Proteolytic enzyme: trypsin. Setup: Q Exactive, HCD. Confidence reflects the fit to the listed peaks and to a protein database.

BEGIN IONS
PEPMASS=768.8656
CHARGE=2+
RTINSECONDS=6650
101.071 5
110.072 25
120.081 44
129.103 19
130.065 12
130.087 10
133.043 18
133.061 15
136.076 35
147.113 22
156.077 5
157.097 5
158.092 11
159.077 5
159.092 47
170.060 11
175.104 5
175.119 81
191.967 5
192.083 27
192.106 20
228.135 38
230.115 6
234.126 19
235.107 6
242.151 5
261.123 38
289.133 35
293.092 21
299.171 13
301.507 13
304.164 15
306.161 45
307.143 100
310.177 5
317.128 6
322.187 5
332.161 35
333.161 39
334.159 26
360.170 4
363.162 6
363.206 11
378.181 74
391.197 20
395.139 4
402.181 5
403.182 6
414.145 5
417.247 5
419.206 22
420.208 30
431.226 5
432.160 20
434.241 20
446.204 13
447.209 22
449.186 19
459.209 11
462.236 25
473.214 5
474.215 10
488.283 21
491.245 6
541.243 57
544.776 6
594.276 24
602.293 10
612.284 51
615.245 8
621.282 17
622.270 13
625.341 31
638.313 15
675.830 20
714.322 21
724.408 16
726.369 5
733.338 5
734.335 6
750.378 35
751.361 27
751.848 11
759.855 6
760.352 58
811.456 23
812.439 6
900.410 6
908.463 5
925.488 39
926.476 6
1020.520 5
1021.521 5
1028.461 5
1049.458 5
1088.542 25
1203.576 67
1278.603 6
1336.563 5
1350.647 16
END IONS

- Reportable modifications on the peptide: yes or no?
  No, none to report.

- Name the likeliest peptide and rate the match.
  WFDYNSVHAIER
Estimated probability: 99%

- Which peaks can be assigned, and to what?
  y1 at 175.119, y2 at 304.164, y3 at 417.247, y4 at 488.283, y5 at 625.341, y6 at 724.408, y7 at 811.456, y8 at 925.488, y9 at 1088.542, y9^2 at 544.776, y10 at 1203.576, y10^2 at 602.293, y11 at 1350.647, y11^2 at 675.830, b2 at 334.159, b3 at 449.186, b8 at 1049.458, y1-NH3 at 158.092, y8-NH3 at 908.463, a2 at 306.161, p-H2O^2 at 759.855, p-NH3^2 at 760.352, int HAI at 322.187, immonium H at 110.072, immonium F at 120.081, immonium Y at 136.076, immonium W at 159.092

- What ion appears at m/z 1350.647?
  m/z 1350.647 is y11: the last 11 residues (FDYNSVHAIER), charge 1+.

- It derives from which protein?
  SWI/SNF complex subunit SMARCC2 (SMARCC2, Q8TAQ2, Homo sapiens), residues 432 to 443; it is shared, with other genes numbering 13.

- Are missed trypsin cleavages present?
  None present.

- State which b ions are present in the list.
  b2, b3 and b8.